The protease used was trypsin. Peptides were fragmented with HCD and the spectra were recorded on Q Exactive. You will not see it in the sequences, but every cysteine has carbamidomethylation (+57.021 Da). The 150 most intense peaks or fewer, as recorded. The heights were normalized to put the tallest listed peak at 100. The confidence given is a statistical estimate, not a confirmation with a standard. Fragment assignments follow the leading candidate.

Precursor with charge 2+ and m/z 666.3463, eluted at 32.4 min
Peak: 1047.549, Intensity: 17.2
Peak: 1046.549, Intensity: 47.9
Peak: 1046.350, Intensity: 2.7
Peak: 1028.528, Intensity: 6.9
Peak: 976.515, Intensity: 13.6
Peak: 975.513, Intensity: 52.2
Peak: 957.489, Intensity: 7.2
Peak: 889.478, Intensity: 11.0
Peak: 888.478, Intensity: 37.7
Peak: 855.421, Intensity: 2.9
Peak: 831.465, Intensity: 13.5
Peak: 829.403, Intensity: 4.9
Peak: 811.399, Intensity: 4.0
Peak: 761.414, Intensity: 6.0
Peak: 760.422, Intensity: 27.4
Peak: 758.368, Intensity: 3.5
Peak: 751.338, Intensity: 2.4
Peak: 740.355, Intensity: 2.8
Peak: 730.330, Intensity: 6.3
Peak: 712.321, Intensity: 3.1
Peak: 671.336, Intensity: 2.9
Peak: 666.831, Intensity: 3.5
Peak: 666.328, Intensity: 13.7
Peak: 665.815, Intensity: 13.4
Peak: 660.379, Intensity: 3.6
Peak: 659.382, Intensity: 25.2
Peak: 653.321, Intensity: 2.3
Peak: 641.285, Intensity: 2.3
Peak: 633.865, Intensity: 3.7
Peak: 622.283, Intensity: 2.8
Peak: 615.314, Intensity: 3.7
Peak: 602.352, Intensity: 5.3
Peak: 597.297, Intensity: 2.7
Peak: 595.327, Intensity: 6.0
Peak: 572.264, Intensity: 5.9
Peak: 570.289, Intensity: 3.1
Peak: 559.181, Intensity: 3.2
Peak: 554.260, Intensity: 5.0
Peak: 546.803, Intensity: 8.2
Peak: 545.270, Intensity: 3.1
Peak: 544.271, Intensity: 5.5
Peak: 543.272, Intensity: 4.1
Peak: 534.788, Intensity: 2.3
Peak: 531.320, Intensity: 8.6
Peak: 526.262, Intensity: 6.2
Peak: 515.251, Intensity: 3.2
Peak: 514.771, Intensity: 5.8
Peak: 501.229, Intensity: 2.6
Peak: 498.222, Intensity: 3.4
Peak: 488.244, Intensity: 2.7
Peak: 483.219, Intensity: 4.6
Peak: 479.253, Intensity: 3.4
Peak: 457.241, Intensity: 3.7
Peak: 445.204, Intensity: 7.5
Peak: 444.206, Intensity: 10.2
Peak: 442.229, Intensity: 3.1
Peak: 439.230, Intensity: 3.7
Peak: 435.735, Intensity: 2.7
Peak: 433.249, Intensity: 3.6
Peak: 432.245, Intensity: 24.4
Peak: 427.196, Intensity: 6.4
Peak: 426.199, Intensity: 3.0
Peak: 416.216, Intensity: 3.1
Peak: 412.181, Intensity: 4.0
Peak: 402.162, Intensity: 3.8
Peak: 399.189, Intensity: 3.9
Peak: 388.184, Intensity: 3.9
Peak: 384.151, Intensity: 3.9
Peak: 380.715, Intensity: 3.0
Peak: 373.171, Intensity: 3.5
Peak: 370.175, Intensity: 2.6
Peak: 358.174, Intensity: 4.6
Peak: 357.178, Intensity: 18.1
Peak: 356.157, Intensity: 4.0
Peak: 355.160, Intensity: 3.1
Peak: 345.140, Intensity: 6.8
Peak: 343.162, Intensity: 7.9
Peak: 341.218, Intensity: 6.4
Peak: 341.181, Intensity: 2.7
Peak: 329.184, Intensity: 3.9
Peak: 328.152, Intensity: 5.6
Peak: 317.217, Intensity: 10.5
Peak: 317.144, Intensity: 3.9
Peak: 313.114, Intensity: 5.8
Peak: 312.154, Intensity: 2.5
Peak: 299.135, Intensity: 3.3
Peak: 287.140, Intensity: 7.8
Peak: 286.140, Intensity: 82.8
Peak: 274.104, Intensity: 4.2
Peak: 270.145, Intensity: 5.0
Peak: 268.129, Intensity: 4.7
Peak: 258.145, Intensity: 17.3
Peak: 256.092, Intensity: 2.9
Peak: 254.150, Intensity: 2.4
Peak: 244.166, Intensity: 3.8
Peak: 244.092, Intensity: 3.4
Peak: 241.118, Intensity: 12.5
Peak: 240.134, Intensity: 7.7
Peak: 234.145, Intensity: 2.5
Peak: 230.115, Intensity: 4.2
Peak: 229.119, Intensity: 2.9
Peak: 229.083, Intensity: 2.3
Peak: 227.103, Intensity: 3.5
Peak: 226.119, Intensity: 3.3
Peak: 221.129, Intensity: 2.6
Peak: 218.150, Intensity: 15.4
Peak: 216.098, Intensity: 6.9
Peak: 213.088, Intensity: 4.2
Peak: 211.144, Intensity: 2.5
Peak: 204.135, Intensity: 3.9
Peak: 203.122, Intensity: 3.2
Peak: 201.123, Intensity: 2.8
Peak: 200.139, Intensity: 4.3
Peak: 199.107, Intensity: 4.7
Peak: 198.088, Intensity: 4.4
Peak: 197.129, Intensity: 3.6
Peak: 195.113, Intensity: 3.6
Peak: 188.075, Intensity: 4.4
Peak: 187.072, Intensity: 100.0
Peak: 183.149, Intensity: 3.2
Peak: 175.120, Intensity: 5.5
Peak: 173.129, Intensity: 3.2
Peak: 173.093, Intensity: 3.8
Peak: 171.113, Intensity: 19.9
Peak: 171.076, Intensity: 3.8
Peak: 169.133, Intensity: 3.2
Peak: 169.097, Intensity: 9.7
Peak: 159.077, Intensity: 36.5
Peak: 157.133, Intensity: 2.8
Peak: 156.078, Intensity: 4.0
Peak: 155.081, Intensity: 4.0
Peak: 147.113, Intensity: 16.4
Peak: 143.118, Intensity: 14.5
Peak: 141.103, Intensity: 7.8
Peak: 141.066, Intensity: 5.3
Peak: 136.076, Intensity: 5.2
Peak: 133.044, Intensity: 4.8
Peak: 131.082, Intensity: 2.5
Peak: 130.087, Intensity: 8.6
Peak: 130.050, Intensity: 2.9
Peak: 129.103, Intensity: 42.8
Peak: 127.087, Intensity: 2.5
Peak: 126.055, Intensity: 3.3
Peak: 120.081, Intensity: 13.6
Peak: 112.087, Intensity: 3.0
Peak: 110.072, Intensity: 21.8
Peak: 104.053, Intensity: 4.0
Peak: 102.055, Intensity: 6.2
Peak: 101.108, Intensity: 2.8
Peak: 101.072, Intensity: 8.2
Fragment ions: 147.113 is y1 +K; 218.150 is y2 +A; 317.217 is y3 +V; 432.245 is y4 +D; 531.320 is y5 +V; 602.352 is y6 +A; 659.382 is y7 +G; 760.422 is y8 +T; 380.715 is y8²⁺; 831.465 is y9 +A; 888.478 is y10 +G; 975.513 is y11 +S; 1046.549 is y12 +A; 187.072 is b2 +DA; 286.140 is b3 +V; 357.178 is b4 +A; 444.206 is b5 +S; 501.229 is b6 +G; 572.264 is b7 +A; 730.330 is b9 +TG; 129.103 is y1-H2O; 130.087 is y1-NH3; 200.139 is y2-H2O; 201.123 is y2-NH3; 435.735 is y10-H2O²⁺; 957.489 is y11-H2O; 479.253 is y11-H2O²⁺; 1028.528 is y12-H2O; 514.771 is y12-H2O²⁺; 268.129 is b3-H2O; 426.199 is b5-H2O; 483.219 is b6-H2O; 554.260 is b7-H2O; 712.321 is b9-H2O; 159.077 is a2; 258.145 is a3; 329.184 is a4; 416.216 is a5; 544.271 is a7; 143.118 is int AV-CO; 155.081 is int AT-H2O; 171.113 is int AV; 173.093 is int AT; 198.088 is int ASG-H2O; 216.098 is int ASG; 230.115 is int GAT; 317.144 is int SGAT; 343.162 is int GAVD; 101.108 is imm. K; 188.075 is b2 M+1; 433.249 is y4 M+1; 545.270 is a7 M+1; 660.379 is y7 M+1; 889.478 is y10 M+1; 976.515 is y11 M+1; 1047.549 is y12 M+1
Peptide call: DAVASGATGAVDVAK (confidence 0.99)
Modified residues: none
Elemental formula: C55H94N16O22
Calculated monoisotopic mass: 1330.6729 Da
Error: +3.9 ppm
Matched intensity: 65%
Bonds covered: 13 of 14
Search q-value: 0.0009
Order taken from the database: D1-A2